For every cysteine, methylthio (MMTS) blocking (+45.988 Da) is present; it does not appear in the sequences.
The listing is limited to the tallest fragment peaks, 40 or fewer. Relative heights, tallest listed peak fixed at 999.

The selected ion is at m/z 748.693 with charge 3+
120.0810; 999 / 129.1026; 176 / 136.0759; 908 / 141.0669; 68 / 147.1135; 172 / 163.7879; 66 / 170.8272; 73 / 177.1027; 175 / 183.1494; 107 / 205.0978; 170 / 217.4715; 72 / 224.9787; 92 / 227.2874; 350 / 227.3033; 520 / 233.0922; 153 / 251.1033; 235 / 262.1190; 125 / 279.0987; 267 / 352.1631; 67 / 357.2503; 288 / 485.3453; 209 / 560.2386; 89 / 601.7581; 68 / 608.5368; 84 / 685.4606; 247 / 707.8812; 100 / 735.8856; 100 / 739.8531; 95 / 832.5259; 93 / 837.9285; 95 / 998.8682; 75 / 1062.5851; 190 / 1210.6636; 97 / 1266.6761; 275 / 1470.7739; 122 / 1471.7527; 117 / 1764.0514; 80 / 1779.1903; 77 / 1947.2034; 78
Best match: YDSGFGFGFGFDDFSIKPIK
ID confidence: 99%
Modified residues: none | Formula: C109H146N22O30 | Calculated monoisotopic mass: 2243.0575 Da | Matched intensity: 66% | Cleavages seen: 10 of 19 | Precursor neutral mass: 2243.057 Da | Residues the ladder does not order: Y1-D2, S3-F5, G6-F7, G8-F9, G10-F11, S15-I16, P18-I19
Labelled peaks: 147.1135 y1, 357.2503 y3, 485.3453 y4, 685.4606 y6, 832.5259 y7, 1062.5851 y9, 1266.6761 y11, 1470.7739 y13, 735.8856 y13 2+, 837.9285 y15 2+, 279.0987 b2, 129.1026 y1-H2O, 251.1033 a2, 177.1027 internal GF-CO, 205.0978 internal GF, 262.1190 internal GFG, 120.0810 F immonium, 136.0759 Y immonium

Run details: The specimen is from Arabidopsis thaliana. Sample details: strain: Col-0; material: seedlings, 7-day-old; extract: streptavidin pull-down of biotinylated proteins, on-bead trypsin digest. The proteins were cleaved with trypsin. MS2 spectra: HCD, acquired on Orbitrap Exploris 480.